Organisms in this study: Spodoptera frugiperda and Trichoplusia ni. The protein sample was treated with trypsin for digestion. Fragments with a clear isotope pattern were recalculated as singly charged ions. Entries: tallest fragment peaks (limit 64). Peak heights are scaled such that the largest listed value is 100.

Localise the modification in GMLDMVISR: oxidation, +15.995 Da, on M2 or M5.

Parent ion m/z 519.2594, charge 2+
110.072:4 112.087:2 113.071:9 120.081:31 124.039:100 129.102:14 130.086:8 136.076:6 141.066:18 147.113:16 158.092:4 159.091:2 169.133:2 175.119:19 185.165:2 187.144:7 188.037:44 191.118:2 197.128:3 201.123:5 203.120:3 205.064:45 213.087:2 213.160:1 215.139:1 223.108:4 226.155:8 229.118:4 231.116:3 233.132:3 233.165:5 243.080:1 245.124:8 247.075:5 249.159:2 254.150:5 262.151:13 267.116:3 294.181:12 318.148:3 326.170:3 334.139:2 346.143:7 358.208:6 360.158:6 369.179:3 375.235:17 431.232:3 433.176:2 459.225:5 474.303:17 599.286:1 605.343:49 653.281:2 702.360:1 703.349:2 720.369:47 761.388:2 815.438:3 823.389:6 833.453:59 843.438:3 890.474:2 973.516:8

The modification must be on M2, not on M5, to fit y5 at 605.343, y6 at 720.369 and y7 at 833.453. The modification lies on M2, hence GM[Oxidation]LDMVISR.

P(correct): 0.99
Ions assigned: 112.09 [imm(R-NH3)] | 141.07 [b2-CH4SO] | 158.09 [y1-NH3] | 175.12 [y1] | 185.17 [int VI-CO] | 201.12 [int IS] | 203.12 [int MV-CO] | 205.06 [b2] | 213.16 [int VI] | 229.12 [int LD] | 231.12 [int MV] | 245.12 [y2-NH3] | 247.08 [int DM] | 254.15 [b3-CH4SO] | 262.15 [y2] | 318.15 [b3] | 346.14 [int DMV] | 358.21 [y3-NH3] | 360.16 [int LDM] | 369.18 [b4-CH4SO] | 375.24 [y3] | 431.23 [int MVIS] | 433.18 [b4] | 459.23 [int LDMV] | 474.30 [y4] | 599.29 [b6-CH4SO] | 605.34 [y5] | 702.36 [y6-H2O] | 703.35 [y6-NH3] | 720.37 [y6] | 815.44 [y7-H2O] | 833.45 [y7]